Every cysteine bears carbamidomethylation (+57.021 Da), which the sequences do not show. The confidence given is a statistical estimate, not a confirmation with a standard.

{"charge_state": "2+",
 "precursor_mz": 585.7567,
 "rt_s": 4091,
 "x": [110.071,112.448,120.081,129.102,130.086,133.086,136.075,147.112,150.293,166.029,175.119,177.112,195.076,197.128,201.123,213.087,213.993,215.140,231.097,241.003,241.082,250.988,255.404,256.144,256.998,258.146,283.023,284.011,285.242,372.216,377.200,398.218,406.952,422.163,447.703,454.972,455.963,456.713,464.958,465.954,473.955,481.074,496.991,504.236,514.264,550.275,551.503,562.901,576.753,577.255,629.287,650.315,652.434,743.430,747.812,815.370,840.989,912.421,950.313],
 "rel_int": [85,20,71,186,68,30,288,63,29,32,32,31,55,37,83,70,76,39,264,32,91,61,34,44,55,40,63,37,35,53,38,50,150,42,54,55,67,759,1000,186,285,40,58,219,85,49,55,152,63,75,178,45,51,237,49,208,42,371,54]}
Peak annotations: {"147.11": "y(1) +K", "377.20": "y(3) +TE", "514.26": "y(4) +H", "629.29": "y(5) +D", "815.37": "y(6) +W", "912.42": "y(7) +P", "456.71": "y(7)²⁺", "129.10": "y(1)-H2O", "130.09": "y(1)-NH3", "258.15": "y(2)-H2O", "447.70": "y(7)-H2O²⁺", "241.08": "b(2)-H2O", "231.10": "a(2)", "576.75": "prec-H2O²⁺", "110.07": "Imm-H", "577.26": "prec-H2O²⁺ M+1"}
Interpretation: EEPWDHTEK
How sure: very high, 99%
Modified residues: none
Formula: C51H71N13O19
Explained intensity: 39%
Bond coverage: 6 of 8
Protein: BRCA1-A complex subunit RAP80 (UIMC1, Q96RL1)
Location: 180-188
Measured neutral mass: 1169.499 Da
Order not shown by the fragments: T7-E8

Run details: The sample originates from Homo sapiens. Digestion protease: trypsin. Fragmentation = HCD.